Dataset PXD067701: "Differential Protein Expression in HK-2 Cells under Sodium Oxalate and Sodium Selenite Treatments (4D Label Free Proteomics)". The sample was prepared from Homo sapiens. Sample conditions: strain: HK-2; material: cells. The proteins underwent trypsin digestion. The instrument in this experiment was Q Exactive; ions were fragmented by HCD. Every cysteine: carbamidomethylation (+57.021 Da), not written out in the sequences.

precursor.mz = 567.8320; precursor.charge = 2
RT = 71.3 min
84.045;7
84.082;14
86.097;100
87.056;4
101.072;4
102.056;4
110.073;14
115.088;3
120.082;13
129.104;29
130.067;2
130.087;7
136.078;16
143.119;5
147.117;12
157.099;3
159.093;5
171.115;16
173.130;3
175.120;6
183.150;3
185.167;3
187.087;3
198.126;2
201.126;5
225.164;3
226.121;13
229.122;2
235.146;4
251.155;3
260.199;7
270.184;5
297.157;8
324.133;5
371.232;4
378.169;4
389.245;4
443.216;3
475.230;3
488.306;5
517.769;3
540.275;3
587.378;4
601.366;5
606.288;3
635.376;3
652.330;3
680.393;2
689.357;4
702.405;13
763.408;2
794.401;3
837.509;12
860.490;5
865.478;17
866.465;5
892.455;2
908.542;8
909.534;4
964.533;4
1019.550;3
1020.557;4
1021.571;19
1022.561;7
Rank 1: IGVYDVVELK, probability 99%
Modifications: none | Chemical formula: C53H87N11O16 | Bond coverage: 9 of 9 | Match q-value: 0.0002 | Organism: Homo sapiens | Neutral mass: 1133.649 Da | Peptide ends: one end was not made by the enzyme | Residues the ladder does not order: none
Peak assignments: 86.097 is imm(L/I); 129.104 is y1-H2O; 1021.571 is y9; 865.478 is y7; 171.115 is b2; 136.078 is imm(Y); 84.082 is imm(K-NH3); 702.405 is y6; 147.117 is y1; 130.087 is y1-NH3; 260.199 is y2; 84.045 is imm(E-H2O); 143.119 is a2; 488.306 is y4; 201.126 is internal VE-CO; 270.184 is b3; 102.056 is imm(E); 587.378 is y5; 378.169 is internal VYD; 389.245 is y3; 964.533 is y8; 371.232 is y3-H2O; 157.099 is internal GV; 443.216 is internal DVVE; 229.122 is internal VE